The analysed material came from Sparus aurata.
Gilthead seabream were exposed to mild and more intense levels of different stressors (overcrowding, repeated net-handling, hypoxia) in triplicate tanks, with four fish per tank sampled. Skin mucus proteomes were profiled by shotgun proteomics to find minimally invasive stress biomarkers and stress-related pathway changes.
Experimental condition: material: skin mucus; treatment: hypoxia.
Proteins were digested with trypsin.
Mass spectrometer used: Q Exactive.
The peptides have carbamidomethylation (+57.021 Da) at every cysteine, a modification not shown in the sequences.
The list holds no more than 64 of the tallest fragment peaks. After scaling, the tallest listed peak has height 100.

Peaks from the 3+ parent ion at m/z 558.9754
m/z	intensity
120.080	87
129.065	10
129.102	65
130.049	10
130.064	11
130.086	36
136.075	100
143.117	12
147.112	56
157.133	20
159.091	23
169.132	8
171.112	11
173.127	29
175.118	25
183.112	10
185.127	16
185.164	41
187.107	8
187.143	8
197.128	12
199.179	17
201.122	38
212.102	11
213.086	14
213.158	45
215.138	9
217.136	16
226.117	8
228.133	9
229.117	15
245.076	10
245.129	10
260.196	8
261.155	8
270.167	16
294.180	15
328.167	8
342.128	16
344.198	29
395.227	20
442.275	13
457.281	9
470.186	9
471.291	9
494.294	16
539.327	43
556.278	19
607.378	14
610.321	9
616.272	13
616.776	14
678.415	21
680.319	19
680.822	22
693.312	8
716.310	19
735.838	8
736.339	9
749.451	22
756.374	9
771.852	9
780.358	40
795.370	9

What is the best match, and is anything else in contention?
1) IVMIPDEQAAIVTFK (99%)

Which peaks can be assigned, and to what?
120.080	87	imm. F
129.065	10	n/a
129.102	65	y1-H2O
130.049	10	n/a
130.064	11	n/a
130.086	36	y1-NH3
136.075	100	n/a
143.117	12	n/a
147.112	56	y1
157.133	20	n/a
159.091	23	n/a
169.132	8	n/a
171.112	11	n/a
173.127	29	n/a
175.118	25	n/a
183.112	10	n/a
185.127	16	n/a
185.164	41	a2
187.107	8	n/a
187.143	8	n/a
197.128	12	n/a
199.179	17	n/a
201.122	38	n/a
212.102	11	n/a
213.086	14	n/a
213.158	45	b2
215.138	9	n/a
217.136	16	n/a
226.117	8	n/a
228.133	9	n/a
229.117	15	n/a
245.076	10	n/a
245.129	10	n/a
260.196	8	n/a
261.155	8	n/a
270.167	16	n/a
294.180	15	y2
328.167	8	n/a
342.128	16	PDE internal
344.198	29	b3
395.227	20	y3
442.275	13	n/a
457.281	9	b4
470.186	9	PDEQ internal
471.291	9	n/a
494.294	16	y4
539.327	43	n/a
556.278	19	n/a
607.378	14	y5
610.321	9	n/a
616.272	13	n/a
616.776	14	n/a
678.415	21	y6
680.319	19	n/a
680.822	22	n/a
693.312	8	n/a
716.310	19	n/a
735.838	8	n/a
736.339	9	n/a
749.451	22	y7
756.374	9	n/a
771.852	9	n/a
780.358	40	n/a
795.370	9	n/a

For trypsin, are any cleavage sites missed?
No, none.

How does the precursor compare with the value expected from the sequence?
The calculated m/z comes out at 558.9760, for an error of -1.1 ppm.

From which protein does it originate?
Poly [ADP-ribose] polymerase (LOC115581324, A0A671UDR1), residues 233 to 247.

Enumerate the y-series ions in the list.
y1, y2, y3, y4, y5, y6 and y7.